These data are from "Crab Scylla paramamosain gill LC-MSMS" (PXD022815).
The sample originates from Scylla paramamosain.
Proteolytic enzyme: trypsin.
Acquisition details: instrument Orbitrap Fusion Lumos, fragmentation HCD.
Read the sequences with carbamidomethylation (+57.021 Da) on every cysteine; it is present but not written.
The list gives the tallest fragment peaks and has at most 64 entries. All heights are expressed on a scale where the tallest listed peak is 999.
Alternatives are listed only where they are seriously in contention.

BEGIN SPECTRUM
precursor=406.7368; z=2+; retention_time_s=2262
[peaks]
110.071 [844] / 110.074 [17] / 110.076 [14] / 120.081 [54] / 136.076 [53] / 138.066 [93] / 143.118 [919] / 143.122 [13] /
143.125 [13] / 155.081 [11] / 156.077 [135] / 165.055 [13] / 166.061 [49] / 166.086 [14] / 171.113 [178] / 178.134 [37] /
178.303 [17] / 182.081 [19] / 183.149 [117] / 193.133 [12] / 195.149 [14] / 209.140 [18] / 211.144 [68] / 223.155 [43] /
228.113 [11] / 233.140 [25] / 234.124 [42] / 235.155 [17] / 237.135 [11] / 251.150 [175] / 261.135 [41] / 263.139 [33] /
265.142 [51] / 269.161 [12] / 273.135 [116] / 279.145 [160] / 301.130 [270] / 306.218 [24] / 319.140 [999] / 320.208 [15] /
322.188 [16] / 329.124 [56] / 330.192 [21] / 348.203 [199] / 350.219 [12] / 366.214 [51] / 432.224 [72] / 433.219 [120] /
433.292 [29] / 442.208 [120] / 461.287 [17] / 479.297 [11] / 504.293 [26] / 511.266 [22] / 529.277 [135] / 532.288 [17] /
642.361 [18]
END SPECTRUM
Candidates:
1. GIIPIHY	almost certain
PTMs: none
Error: -0.2 ppm
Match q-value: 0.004
Protein's organism: Scylla paramamosain
Precursor neutral mass: 811.459 Da
Order not fixed by the main ion series: G1-I2
Peak annotations:
ion	m/z
y1	182.081
y2	319.140
y3	432.224
y4	529.277
y4(2+)	265.142
y5	642.361
b2	171.113
y2-18	301.130
y4-18	511.266
a2	143.118
int IP-28	183.149
int IP	211.144
int IH-28	223.155
int IH	251.150
int PIH	348.203
int IPIH	461.287
imm(H)	110.071
imm(Y)	136.076